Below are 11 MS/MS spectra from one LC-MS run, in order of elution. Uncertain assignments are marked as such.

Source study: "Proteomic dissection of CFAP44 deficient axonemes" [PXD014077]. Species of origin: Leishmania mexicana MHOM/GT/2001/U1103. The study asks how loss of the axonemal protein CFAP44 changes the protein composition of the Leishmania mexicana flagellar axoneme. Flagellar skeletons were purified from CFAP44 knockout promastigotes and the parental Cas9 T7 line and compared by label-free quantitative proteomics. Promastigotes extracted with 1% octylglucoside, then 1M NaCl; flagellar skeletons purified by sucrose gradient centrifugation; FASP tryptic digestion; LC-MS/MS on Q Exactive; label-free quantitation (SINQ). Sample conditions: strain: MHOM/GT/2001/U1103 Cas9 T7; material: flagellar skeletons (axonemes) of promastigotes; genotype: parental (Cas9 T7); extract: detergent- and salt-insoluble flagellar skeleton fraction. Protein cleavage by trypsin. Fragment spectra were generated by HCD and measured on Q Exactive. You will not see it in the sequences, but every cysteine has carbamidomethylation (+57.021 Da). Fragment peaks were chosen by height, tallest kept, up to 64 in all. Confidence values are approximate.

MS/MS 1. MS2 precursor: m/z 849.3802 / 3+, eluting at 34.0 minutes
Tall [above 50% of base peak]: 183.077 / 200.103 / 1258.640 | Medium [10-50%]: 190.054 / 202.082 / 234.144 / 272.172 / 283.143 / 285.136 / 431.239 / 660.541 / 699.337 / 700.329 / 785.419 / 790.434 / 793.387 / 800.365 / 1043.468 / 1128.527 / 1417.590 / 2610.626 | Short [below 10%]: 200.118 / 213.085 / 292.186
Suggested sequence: AQTSSSGTSALHCVDGATDHMHFK with an M+1 precursor - 60%
Fragment assignments: {"183.08": "b2-NH3", "200.10": "b2", "283.14": "b3-H2O", "285.14": "internal HF", "431.24": "y3", "699.34": "y5", "1043.47": "y9", "1128.53": "b12", "1417.59": "y12"}

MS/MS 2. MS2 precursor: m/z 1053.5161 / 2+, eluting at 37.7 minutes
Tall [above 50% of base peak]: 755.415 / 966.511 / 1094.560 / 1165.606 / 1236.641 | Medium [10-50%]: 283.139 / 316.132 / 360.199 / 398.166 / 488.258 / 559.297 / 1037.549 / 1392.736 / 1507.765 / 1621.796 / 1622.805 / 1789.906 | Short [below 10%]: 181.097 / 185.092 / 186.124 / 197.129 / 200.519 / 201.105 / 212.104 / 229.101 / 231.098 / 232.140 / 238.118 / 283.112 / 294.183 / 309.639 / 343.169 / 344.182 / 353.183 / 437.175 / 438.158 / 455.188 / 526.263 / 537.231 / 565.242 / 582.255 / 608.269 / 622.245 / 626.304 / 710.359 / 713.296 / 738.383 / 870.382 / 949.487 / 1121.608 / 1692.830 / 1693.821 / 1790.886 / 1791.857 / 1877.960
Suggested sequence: MPSPANDGVAAGAPNPVAQQGR with an M+1 precursor - 99%
Modified residues: none
Molecular formula: C87H141N29O30S
Theoretical neutral mass: 2104.0120 Da
Backbone bonds with an ion: 16 of 21
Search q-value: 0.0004
Fragment assignments: {"185.09": "internal PS", "197.13": "internal PV", "201.11": "a2", "212.10": "internal PN", "229.10": "b2", "232.14": "y2", "283.14": "internal PAN", "316.13": "b3", "343.17": "y3-NH3", "353.18": "internal PSPA", "360.20": "y3", "398.17": "internal PAND", "455.19": "internal PANDG", "488.26": "y4", "559.30": "y5", "582.26": "internal PSPAND", "713.30": "b7", "738.38": "y7-NH3", "755.42": "y7", "949.49": "y9-NH3", "966.51": "y9", "1037.55": "y10", "1094.56": "y11", "1165.61": "y12", "1236.64": "y13", "1392.74": "y15", "1507.77": "y16", "1621.80": "y17", "1622.81": "y17 M+1", "1692.83": "y18", "1693.82": "y18 M+1", "1789.91": "y19"}

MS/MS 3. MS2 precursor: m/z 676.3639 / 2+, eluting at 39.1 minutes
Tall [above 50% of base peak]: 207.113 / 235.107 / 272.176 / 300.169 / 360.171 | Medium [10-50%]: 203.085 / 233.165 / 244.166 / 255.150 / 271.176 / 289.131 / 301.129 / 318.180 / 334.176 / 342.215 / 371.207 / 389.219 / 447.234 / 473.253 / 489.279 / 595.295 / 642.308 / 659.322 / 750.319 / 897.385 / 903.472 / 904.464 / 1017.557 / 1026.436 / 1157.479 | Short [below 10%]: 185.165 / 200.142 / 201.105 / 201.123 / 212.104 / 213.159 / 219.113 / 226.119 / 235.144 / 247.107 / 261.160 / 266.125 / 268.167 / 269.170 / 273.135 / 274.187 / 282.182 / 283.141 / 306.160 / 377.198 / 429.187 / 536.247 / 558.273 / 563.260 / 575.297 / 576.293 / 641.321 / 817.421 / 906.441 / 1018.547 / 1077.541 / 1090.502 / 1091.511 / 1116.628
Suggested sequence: AYVLSLQ[+0.9840]QHYK with an M+1 precursor - 75% or AYVLSLQQHYK with an M+2 precursor - 10%
Fragment assignments for the leading candidate: {"207.11": "a2", "235.11": "b2", "334.18": "b3", "429.19": "internal QHY", "447.23": "y3", "558.27": "y4-NH3", "575.30": "y4", "817.42": "y6"}

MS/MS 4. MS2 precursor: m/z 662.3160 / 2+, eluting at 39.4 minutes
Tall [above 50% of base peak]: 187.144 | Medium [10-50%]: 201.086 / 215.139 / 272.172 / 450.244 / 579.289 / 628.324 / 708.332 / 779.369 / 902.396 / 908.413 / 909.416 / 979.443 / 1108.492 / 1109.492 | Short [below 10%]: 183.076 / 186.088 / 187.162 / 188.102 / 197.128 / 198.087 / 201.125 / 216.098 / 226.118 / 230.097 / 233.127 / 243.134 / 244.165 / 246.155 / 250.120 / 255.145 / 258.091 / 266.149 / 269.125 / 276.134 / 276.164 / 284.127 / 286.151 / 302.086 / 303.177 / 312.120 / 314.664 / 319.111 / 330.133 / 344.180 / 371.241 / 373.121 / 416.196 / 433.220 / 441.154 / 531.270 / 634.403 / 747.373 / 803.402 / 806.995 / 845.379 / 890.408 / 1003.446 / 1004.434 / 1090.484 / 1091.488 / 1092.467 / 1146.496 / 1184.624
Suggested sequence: TLEAEAEEFQR with an M+1 precursor - 99%
Modified residues: none
Molecular formula: C56H87N15O22
Theoretical neutral mass: 1321.6150 Da
Backbone bonds with an ion: 8 of 10
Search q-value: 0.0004
Fragment assignments: {"183.08": "internal EA-H2O", "187.14": "a2", "197.13": "b2-H2O", "201.09": "internal EA", "215.14": "b2", "243.13": "internal LE", "276.13": "internal FQ", "286.15": "y2-NH3", "303.18": "y2", "344.18": "b3", "433.22": "y3-NH3", "450.24": "y3", "579.29": "y4", "708.33": "y5", "779.37": "y6", "890.41": "y7-H2O", "908.41": "y7", "909.42": "y7 M+1", "979.44": "y8", "1090.48": "y9-H2O", "1091.49": "y9-H2O M+1", "1108.49": "y9", "1109.49": "y9 M+1"}

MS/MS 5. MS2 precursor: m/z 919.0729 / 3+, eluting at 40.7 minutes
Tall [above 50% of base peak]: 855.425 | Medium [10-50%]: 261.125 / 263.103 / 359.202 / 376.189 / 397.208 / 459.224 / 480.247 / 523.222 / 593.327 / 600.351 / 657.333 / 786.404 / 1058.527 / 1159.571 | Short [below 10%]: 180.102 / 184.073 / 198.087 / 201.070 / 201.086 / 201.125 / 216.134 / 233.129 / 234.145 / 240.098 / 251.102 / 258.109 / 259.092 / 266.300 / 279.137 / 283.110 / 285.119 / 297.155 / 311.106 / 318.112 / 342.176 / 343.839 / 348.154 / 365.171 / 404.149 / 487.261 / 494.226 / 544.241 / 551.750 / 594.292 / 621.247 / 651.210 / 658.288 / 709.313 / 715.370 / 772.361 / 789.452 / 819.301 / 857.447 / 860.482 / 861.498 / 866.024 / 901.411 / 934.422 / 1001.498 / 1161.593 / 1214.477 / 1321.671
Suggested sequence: MDADAM[+15.9949]PAPYSSADGVTGGSAADIQPSR with an M+1 precursor - 85%
Modified residues: oxidation on M6
Molecular formula: C112H176N32O45S2
Theoretical neutral mass: 2753.1909 Da
Backbone bonds with an ion: 12 of 27
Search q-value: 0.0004
Fragment assignments: {"180.10": "y3 2+", "258.11": "internal ADA", "318.11": "b3", "342.18": "y3-NH3", "348.15": "internal PYS", "359.20": "y3", "487.26": "y4", "600.35": "y5", "621.25": "internal PYSSAD", "651.21": "b6", "715.37": "y6", "786.40": "y7", "819.30": "b8", "857.45": "y8", "1001.50": "y10", "1058.53": "y11", "1159.57": "y12"}

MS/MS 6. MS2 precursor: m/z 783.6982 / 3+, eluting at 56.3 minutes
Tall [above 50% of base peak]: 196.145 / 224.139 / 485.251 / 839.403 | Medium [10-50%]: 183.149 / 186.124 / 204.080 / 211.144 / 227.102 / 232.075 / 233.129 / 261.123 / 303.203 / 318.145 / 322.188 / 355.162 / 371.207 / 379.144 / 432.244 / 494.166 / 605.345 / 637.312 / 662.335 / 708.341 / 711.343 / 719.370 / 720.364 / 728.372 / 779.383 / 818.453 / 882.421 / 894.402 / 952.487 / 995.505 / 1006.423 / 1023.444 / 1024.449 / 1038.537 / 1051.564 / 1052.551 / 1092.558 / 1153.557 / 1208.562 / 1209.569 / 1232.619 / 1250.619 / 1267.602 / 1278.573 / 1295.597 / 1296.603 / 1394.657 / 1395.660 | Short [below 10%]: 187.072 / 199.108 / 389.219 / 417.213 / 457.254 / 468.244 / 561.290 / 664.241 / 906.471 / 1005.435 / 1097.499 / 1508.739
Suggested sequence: CAFDSTPYGVGTPLYGTEEGVK with an M+1 precursor - 99%
Modified residues: only the fixed ones
Molecular formula: C104H154N24O36S
Theoretical neutral mass: 2347.0678 Da
Backbone bonds with an ion: 11 of 21
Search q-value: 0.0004
Fragment assignments: {"204.08": "a2", "232.08": "b2", "303.20": "y3", "318.15": "internal PYG", "379.14": "b3", "417.21": "internal PYGV", "432.24": "y4", "494.17": "b4", "561.29": "y5", "662.34": "y6", "664.24": "b6-H2O", "882.42": "y8", "995.51": "y9", "1092.56": "y10", "1232.62": "y12-H2O", "1250.62": "y12"}

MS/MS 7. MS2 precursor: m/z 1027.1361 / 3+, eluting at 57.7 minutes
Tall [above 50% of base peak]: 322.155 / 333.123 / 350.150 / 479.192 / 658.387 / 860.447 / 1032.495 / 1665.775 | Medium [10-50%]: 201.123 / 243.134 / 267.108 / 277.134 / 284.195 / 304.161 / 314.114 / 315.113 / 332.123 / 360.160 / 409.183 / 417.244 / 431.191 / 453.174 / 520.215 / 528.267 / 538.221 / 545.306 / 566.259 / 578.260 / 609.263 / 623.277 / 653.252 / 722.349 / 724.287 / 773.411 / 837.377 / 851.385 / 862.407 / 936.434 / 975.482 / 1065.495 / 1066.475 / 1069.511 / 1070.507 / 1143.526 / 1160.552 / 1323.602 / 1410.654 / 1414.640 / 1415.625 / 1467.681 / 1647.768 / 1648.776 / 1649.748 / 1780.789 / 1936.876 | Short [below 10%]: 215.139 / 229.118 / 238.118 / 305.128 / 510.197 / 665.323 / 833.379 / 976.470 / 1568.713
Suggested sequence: FW[+15.9949]EVIADEHGVDPTGSYQGDSDLQLER - 75%
Fragment assignments: {"201.12": "internal EV-CO", "215.14": "internal LE-CO", "229.12": "internal EV", "243.13": "internal LE", "267.11": "internal EH", "284.20": "internal VIA", "304.16": "y2", "314.11": "internal W[+15.9949]E-H2O", "322.16": "a2", "332.12": "internal W[+15.9949]E", "350.15": "b2", "409.18": "internal HGVD", "417.24": "y3", "431.19": "internal W[+15.9949]EV", "453.17": "internal ADEH", "479.19": "b3", "545.31": "y4", "578.26": "b4", "658.39": "y5", "773.41": "y6", "833.38": "y15 2+", "860.45": "y7", "975.48": "y8", "1032.50": "y9", "1143.53": "b9", "1160.55": "y10", "1323.60": "y11", "1410.65": "y12", "1414.64": "b12", "1467.68": "y13", "1568.71": "y14", "1647.77": "y15-H2O", "1648.78": "y15-NH3", "1665.78": "y15", "1780.79": "y16", "1936.88": "y18"}

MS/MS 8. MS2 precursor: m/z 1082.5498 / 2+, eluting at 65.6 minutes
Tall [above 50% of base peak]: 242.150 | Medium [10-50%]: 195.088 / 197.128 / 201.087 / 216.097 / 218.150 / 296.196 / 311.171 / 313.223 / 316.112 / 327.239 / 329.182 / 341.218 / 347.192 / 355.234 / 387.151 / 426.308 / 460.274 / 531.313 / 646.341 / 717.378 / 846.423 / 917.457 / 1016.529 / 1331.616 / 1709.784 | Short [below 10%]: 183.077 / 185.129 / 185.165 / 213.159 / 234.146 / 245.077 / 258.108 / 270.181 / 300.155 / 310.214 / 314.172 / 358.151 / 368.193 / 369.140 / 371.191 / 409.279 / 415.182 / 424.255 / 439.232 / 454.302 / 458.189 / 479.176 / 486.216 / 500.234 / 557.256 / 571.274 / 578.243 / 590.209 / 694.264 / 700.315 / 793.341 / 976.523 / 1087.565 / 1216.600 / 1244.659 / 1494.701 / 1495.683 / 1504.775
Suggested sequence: LGALVSQYDEAVAEADAIEAK with an M+1 precursor - 99%
Modified residues: none
Molecular formula: C94H151N23O35
Theoretical neutral mass: 2162.0743 Da
Backbone bonds with an ion: 15 of 20
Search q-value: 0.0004
Fragment assignments: {"183.08": "internal EA-H2O", "185.13": "internal AL", "185.17": "internal LV-CO", "201.09": "internal EA", "213.16": "internal LV", "216.10": "internal SQ", "218.15": "y2", "242.15": "b3", "245.08": "internal DE", "258.11": "internal ADA", "300.16": "internal EAV", "314.17": "internal AIE", "316.11": "internal DEA", "327.24": "a4", "329.18": "y3-H2O", "341.22": "internal GALV", "347.19": "y3", "355.23": "b4", "371.19": "internal EAVA", "387.15": "internal AEAD", "415.18": "internal DEAV", "426.31": "a5", "454.30": "b5", "460.27": "y4", "479.18": "internal YDEA", "531.31": "y5", "646.34": "y6", "717.38": "y7", "846.42": "y8", "917.46": "y9", "1016.53": "y10", "1087.57": "y11", "1216.60": "y12", "1494.70": "y14", "1709.78": "y16"}

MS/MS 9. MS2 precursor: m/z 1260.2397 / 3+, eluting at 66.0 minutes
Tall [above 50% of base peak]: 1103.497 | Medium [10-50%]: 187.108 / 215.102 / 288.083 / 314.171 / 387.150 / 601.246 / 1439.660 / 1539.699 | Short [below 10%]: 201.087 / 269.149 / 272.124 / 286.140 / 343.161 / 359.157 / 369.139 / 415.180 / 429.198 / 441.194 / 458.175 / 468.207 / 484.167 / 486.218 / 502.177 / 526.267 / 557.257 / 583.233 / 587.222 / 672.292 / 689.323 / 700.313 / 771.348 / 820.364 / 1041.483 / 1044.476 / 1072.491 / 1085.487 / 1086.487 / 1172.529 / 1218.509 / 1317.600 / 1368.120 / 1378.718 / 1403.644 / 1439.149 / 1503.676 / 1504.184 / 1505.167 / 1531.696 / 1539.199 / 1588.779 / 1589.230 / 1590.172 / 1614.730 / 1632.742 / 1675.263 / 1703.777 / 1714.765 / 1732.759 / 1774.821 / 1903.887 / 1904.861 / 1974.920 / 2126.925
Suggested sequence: DVVDGDVAEAATGSFAQGPCVVQERDPWMYSYTR with an M+2 precursor - 85% or DVVDGDVAEAATGSFAQ[+0.9840]GPCVVQERDPWMYSYTR with an M+1 precursor - 10%
Modified residues: only the fixed ones
Molecular formula: C163H242N44O56S2
Theoretical neutral mass: 3775.6883 Da
Backbone bonds with an ion: 18 of 33
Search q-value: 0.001
Fragment assignments for the leading candidate: {"187.11": "a2", "201.09": "internal AE", "215.10": "b2", "272.12": "internal VDG", "286.14": "internal DVA", "288.08": "internal DGD", "314.17": "b3", "343.16": "internal GDVA", "387.15": "internal VDGD", "415.18": "internal PWM", "429.20": "b4", "468.21": "b5-H2O", "486.22": "b5", "526.27": "y4", "583.23": "b6-H2O", "601.25": "b6", "672.29": "y5-NH3", "689.32": "y5", "700.31": "b7", "771.35": "b8", "820.36": "y6", "1072.49": "y17 2+", "1085.49": "y8-H2O", "1086.49": "y8-H2O M+1", "1103.50": "y8", "1218.51": "y9", "1317.60": "y22 2+", "1368.12": "y23 2+", "1403.64": "y24 2+", "1439.15": "y25 2+", "1439.66": "y25 2+ M+1", "1503.68": "y11", "1539.20": "y27 2+", "1539.70": "y27 2+ M+1", "2126.93": "y17-NH3"}

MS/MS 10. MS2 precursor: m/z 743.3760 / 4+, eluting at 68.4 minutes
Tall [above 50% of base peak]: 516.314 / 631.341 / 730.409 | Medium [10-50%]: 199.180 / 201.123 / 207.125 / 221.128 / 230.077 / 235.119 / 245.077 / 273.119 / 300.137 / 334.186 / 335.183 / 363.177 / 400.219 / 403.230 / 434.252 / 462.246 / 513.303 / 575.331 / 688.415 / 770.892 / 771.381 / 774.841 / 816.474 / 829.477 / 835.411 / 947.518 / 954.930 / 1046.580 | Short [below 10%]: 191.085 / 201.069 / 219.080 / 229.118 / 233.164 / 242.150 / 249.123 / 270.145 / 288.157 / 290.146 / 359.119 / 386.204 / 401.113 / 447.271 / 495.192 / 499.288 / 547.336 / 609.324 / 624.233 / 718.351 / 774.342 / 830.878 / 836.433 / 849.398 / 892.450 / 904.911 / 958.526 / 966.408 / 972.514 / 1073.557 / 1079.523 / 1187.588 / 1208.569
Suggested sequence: GAPHVILQMVHNQDEINDEVVDIIDR with an M+1 precursor - 95%
Modified residues: none
Molecular formula: C127H205N37O43S
Theoretical neutral mass: 2968.4713 Da
Backbone bonds with an ion: 18 of 25
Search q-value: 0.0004
Fragment assignments: {"201.12": "internal EV-CO", "207.13": "internal PH-CO", "229.12": "internal EV", "230.08": "internal ND", "235.12": "internal PH", "242.15": "internal LQ", "245.08": "internal DE", "273.12": "y2-NH3", "290.15": "y2", "334.19": "internal PHV", "335.18": "a4", "359.12": "internal NDE", "363.18": "b4", "386.20": "y3-NH3", "403.23": "y3", "434.25": "a5", "447.27": "internal PHVI", "462.25": "b5", "495.19": "internal HNQD", "499.29": "y4-NH3", "516.31": "y4", "547.34": "a6", "575.33": "b6", "631.34": "y5", "688.42": "b7", "730.41": "y6", "770.89": "b14 2+", "816.47": "b8", "829.48": "y7", "835.41": "b15 2+", "947.52": "b9", "958.53": "y8", "1046.58": "b10", "1073.56": "y9", "1187.59": "y10"}

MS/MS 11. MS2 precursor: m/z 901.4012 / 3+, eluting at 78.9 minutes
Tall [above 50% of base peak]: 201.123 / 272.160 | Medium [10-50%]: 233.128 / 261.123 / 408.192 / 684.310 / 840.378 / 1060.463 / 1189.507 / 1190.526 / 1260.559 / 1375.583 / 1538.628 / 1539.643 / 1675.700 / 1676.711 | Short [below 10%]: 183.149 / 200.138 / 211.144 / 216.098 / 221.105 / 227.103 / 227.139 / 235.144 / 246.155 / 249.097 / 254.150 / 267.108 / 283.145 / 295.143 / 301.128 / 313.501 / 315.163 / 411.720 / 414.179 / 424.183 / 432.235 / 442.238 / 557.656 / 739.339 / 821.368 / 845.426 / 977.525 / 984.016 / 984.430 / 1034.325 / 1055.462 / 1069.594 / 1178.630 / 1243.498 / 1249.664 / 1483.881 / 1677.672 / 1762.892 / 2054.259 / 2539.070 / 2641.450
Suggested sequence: TVAAPYFFEHYDAEGYTCFWAR with an M+1 precursor - 99%
Modified residues: only the fixed ones
Molecular formula: C128H165N29O35S
Theoretical neutral mass: 2700.1744 Da
Backbone bonds with an ion: 12 of 21
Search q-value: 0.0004
Fragment assignments: {"201.12": "b2", "233.13": "internal PY-CO", "246.16": "y2", "249.10": "internal EH-H2O", "254.15": "b3-H2O", "261.12": "internal PY", "267.11": "internal EH", "272.16": "b3", "295.14": "internal FF", "301.13": "internal HY", "408.19": "internal PYF", "414.18": "internal FEH", "424.18": "internal FFE", "432.24": "y3", "739.34": "y5", "821.37": "b14 2+", "840.38": "y6", "1060.46": "y8", "1189.51": "y9", "1243.50": "y10-NH3", "1260.56": "y10", "1375.58": "y11", "1538.63": "y12", "1539.64": "y12 M+1", "1675.70": "y13", "1676.71": "y13 M+1"}